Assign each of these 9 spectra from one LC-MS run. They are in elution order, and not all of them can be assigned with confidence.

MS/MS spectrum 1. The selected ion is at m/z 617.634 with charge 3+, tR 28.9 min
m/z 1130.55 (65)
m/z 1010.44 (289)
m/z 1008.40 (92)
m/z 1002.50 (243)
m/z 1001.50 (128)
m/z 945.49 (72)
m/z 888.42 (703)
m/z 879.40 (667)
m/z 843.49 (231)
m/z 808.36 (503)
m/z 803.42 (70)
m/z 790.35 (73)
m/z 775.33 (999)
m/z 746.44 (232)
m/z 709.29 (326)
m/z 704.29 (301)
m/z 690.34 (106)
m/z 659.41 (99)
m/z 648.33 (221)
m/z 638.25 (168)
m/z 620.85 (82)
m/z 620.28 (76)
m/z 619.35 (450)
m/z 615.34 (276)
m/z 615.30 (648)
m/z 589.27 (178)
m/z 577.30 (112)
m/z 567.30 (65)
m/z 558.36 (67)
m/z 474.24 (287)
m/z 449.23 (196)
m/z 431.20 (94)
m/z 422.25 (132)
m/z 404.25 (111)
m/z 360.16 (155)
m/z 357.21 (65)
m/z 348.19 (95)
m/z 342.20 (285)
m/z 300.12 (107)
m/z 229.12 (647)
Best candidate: DQEHQAPSDPSTGQILK (0.90)
Theoretical neutral mass: 1849.8806 Da
Bonds covered: 6 of 16
Observed mass: 1849.880 Da
Ions assigned:
422.25	y8^2
558.36	y5
638.25	b5
659.41	y6
709.29	b6
746.44	y7
843.49	y8
1008.40	b9

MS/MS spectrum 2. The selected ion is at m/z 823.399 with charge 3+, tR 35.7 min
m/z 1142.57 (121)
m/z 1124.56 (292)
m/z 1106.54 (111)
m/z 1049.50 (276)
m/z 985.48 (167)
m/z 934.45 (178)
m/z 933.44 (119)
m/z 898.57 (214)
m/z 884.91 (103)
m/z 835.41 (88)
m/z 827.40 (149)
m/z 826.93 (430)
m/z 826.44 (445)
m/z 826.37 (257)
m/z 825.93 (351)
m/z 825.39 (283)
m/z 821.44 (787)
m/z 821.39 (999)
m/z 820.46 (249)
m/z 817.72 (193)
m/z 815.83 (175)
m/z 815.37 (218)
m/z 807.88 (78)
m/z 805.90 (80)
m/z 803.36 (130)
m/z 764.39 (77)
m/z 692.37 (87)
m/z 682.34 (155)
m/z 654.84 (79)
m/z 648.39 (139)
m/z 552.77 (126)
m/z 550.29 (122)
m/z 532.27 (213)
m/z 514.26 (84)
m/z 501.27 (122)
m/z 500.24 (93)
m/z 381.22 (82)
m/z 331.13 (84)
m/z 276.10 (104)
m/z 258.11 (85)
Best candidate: AGELETVATVHSYEEGM(+15.99)PAVPHK (0.90)
Theoretical neutral mass: 2467.1689 Da
Bonds covered: 7 of 22
Observed mass: 2467.175 Da
Ions assigned:
258.11	b3
381.22	y3
500.24	b5
648.39	y6
682.34	b7-H2O
817.72	p-NH3^3
835.41	y8-NH3
884.91	y16^2
934.45	y17^2
1049.50	y19^2

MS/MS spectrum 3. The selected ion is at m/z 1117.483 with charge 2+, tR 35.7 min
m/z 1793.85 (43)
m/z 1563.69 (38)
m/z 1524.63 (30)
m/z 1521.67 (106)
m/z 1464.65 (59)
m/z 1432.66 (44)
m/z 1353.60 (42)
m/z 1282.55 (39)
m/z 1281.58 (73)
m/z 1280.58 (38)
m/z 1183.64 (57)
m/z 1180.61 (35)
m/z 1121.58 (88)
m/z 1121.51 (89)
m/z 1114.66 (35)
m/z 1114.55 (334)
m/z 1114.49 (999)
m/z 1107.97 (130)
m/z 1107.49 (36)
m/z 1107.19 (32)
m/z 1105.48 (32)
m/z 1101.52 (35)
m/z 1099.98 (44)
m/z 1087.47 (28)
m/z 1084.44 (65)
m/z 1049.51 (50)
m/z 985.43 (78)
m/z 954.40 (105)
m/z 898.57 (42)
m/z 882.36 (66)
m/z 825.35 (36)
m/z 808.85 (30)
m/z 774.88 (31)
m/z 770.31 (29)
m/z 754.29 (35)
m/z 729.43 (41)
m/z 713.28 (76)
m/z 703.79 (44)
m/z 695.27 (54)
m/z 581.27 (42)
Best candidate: YTGGGGGYGPSPVMAGDNSGYNR (0.90)
Theoretical neutral mass: 2232.9494 Da
Bonds covered: 9 of 22
Observed mass: 2232.951 Da
Ions assigned:
695.27	b8-H2O
713.28	b8
770.31	b9
825.35	y7
882.36	y8
954.40	b11
985.43	y21^2
1084.44	y10
1280.58	y12
1281.58	b14
1464.65	y14
1521.67	y15
1524.63	b17

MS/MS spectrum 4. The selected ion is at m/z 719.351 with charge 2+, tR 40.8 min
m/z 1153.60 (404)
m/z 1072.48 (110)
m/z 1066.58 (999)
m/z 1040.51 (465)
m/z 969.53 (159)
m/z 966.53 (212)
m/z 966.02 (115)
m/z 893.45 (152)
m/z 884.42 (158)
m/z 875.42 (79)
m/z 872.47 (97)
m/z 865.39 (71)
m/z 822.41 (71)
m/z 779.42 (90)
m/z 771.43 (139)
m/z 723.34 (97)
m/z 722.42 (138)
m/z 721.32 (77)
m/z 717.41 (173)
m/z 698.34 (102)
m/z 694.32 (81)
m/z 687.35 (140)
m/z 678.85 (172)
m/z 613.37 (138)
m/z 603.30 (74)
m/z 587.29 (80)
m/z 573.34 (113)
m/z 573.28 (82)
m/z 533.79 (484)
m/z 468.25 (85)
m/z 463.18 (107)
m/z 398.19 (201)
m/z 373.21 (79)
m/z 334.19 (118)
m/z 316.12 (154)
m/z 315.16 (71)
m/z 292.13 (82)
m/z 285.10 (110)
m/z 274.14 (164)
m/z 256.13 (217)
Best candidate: M(+15.99)HLFDVVNQYR (0.90)
Theoretical neutral mass: 1436.6871 Da
Bonds covered: 3 of 10
Observed mass: 1436.687 Da
Ions assigned:
285.10	b2
334.19	b3-CH4SO
398.19	b3
687.35	p-CH4SO^2
893.45	y7
1040.51	y8
1153.60	y9
Probable co-eluting peptide: SSVVPPTPIEVADK (2+, m/z 719.89): b3 274.14, b4 373.21, y7 771.43, y8 872.47, y9 969.53, y10 1066.58

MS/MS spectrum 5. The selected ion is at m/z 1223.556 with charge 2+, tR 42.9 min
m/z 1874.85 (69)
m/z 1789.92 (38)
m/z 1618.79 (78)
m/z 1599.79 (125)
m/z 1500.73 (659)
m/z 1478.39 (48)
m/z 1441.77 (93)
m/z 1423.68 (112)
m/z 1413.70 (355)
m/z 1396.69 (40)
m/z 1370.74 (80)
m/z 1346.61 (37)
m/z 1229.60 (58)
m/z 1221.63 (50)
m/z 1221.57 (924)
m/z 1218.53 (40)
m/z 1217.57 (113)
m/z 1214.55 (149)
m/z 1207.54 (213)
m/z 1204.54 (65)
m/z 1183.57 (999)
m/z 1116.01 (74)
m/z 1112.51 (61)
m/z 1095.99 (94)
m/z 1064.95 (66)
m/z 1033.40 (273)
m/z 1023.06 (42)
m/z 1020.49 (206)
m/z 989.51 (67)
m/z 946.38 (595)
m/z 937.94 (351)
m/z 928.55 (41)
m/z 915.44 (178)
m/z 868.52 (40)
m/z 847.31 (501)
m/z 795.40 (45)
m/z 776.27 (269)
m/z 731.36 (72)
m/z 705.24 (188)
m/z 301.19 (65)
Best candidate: (+42.01)-MESDEAAAVSPQATTPSGGTGASGPK (0.90)
Theoretical neutral mass: 2445.0966 Da
Bonds covered: 8 of 25
Observed mass: 2445.097 Da
Ions assigned:
301.19	y3
705.24	b6
731.36	y9
776.27	b7
847.31	b8
915.44	y11
946.38	b9
1033.40	b10
1214.55	p-H2O^2
1413.70	y16
1500.73	y17
1599.79	y18

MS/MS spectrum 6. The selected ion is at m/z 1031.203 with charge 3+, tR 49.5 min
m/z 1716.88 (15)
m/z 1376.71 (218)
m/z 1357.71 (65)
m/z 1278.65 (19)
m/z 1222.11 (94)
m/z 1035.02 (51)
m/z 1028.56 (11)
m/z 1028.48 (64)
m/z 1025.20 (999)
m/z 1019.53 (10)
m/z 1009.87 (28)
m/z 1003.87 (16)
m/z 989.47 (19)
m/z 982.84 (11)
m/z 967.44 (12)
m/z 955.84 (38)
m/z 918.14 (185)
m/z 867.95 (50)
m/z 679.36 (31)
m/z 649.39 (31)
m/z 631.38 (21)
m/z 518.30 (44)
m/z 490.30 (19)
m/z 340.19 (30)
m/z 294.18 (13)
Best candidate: EPIPVLPTVHYNM(+15.99)GGIPTNYHGEVVTIK (0.60)
Observed mass: 3090.587 Da
Ions assigned:
340.19	b3
518.30	b5-H2O
631.38	b6-H2O
649.39	b6
679.36	y12^2
867.95	b16^2
918.14	y25^3
955.84	y26^3
1009.87	p-CH4SO^3
1025.20	p-H2O^3
1222.11	y22^2
1278.65	y23^2
1357.71	y12
1376.71	y25^2
1716.88	b16-H2O

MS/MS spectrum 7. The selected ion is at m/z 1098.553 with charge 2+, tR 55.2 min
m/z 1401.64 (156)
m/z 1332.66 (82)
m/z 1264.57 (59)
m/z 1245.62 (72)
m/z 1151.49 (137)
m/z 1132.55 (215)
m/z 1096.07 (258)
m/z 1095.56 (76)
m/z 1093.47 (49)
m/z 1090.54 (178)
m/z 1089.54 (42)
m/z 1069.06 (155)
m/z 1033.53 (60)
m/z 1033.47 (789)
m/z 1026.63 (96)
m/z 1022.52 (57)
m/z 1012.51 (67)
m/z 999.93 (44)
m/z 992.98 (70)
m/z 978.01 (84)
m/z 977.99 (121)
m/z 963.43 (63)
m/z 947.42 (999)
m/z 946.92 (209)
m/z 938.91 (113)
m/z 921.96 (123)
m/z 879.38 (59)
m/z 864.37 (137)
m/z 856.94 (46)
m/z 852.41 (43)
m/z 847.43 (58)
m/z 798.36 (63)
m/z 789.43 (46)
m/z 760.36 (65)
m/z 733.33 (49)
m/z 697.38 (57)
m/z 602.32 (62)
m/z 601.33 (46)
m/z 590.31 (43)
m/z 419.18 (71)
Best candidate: VLLLNNQHLGMVMQWEDR (0.90)
Theoretical neutral mass: 2195.0980 Da
Bonds covered: 7 of 17
Observed mass: 2195.091 Da
Ions assigned:
419.18	y3
733.33	y5
864.37	y6
963.43	y7
1089.54	p-H2O^2
1151.49	y9
1264.57	y10
1401.64	y11

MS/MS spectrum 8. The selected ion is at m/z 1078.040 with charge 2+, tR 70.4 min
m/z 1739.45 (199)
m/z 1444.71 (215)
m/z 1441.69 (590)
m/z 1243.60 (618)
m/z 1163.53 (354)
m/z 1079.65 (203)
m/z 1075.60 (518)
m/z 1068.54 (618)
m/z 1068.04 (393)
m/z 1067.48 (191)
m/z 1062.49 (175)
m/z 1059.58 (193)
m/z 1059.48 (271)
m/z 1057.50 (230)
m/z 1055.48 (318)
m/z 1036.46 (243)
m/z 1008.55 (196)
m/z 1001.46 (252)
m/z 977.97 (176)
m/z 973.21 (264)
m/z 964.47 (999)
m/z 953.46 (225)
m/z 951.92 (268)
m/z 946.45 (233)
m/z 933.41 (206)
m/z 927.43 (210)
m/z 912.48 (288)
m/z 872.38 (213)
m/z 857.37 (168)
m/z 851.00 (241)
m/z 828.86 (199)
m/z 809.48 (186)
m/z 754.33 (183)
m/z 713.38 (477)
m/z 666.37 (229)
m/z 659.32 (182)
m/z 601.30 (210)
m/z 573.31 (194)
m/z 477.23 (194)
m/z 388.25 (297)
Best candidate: SILEGNVAQSVDEFMFLQK (0.90)
Theoretical neutral mass: 2154.0667 Da
Bonds covered: 6 of 18
Observed mass: 2154.065 Da
Ions assigned:
388.25	y3
666.37	y5
713.38	b7
912.48	b9
977.97	y17^2
1057.50	y8
1243.60	y10

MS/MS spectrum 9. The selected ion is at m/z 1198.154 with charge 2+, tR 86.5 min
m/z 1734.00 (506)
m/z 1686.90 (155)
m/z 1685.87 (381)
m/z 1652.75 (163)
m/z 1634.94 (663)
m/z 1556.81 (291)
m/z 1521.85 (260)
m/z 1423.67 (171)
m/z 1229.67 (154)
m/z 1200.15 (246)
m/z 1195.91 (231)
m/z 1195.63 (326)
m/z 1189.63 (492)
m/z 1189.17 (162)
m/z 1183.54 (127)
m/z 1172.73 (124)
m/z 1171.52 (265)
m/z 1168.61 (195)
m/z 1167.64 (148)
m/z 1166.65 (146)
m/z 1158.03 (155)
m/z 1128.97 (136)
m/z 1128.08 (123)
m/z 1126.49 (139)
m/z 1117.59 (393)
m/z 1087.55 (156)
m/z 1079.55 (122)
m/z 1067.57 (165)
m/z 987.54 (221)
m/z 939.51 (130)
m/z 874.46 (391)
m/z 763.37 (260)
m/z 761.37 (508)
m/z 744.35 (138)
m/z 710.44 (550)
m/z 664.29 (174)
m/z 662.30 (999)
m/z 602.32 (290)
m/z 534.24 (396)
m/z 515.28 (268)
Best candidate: VLVDALVENNVLELLVQNMNR (0.90)
Theoretical neutral mass: 2394.2941 Da
Bonds covered: 9 of 20
Observed mass: 2394.293 Da
Ions assigned:
534.24	y4
662.30	y5
710.44	b7
744.35	y6-NH3
761.37	y6
874.46	y7
987.54	y8
1067.57	b10
1166.65	b11
1189.63	p-NH3^2
1229.67	y10
1521.85	b14
1556.81	y13
1634.94	b15
1685.87	y14
1734.00	b16

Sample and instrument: The specimen is from Arabidopsis thaliana. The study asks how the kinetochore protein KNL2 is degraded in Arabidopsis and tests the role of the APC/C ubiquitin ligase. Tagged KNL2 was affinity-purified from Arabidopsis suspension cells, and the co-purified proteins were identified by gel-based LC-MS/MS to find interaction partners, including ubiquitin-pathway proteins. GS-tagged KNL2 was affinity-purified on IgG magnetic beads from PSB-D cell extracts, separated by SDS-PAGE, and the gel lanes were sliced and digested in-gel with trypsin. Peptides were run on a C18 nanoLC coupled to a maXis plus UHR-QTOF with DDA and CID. The sample: extract: IgG bead affinity purification, in-gel tryptic digest. Cleavage enzyme: trypsin. What were the spectra measured on? maXis.